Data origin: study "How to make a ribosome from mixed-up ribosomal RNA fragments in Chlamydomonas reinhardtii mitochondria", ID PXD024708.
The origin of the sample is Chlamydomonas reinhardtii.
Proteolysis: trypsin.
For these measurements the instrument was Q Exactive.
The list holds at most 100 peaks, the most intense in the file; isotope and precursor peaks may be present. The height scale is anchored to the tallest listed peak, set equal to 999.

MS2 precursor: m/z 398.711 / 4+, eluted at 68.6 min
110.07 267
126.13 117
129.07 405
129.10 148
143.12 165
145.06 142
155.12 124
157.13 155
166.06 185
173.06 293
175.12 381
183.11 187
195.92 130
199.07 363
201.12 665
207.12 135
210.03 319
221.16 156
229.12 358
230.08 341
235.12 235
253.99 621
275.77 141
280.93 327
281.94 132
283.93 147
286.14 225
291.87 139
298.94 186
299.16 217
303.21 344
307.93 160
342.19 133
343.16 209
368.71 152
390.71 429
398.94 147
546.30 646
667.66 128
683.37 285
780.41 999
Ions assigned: 175.12 [y1 +R]; 303.21 [y2 +K]; 546.30 [y4 +NE]; 342.19 [y5^2+ +H]; 780.41 [y6 +P]; 390.71 [y6^2+]; 129.07 [b2 +GA]; 230.08 [internal DGG]; 286.14 [internal LDG]; 343.16 [internal LDGG]; 110.07 [H immonium]
Peptide candidates:
- GALDGGLDIPHNEKR, probability 0.90
Mods: none | Chemical formula: C67H110N22O23 | Calculated monoisotopic mass: 1590.8114 Da | Share of listed intensity explained: 40% | Backbone bonds with an ion: 6 of 14 | From protein: Large ribosomal subunit protein uL18 C-terminal eukaryotes domain-containing protein (CHLRE_14g621450v5, A8HP55) | Species: Chlamydomonas reinhardtii | Observed mass: 1590.815 Da | Order not fixed by the main ion series: G1-A2, L3-I9, N12-E13